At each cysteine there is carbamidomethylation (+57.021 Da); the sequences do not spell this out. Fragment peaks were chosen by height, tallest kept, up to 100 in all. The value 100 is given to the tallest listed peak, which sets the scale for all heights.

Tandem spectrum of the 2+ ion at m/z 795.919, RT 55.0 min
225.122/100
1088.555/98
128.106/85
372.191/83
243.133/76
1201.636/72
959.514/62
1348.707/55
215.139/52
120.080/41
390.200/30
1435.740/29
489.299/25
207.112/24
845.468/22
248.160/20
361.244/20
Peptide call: (ac)-ISFLENNLEQLTK
Match confidence: 99%
Modifications: acetylation on the N-terminus
Elemental formula: C71H115N17O24
Calculated monoisotopic mass: 1589.8301 Da
Intensity explained: 97%
Stretches of unproven order: N7-E9, T12-K13
Ion assignments: 248.160 = y2; 361.244 = y3; 489.299 = y4; 845.468 = y7; 959.514 = y8; 1088.555 = y9; 1201.636 = y10; 1348.707 = y11; 1435.740 = y12; 243.133 = b2; 390.200 = b3; 225.122 = b2-H2O; 372.191 = b3-H2O; 128.106 = a1; 215.139 = a2; 120.080 = imm F

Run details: This sample is of Homo sapiens origin. Protein cleavage by trypsin. The spectra were recorded with HCD fragmentation.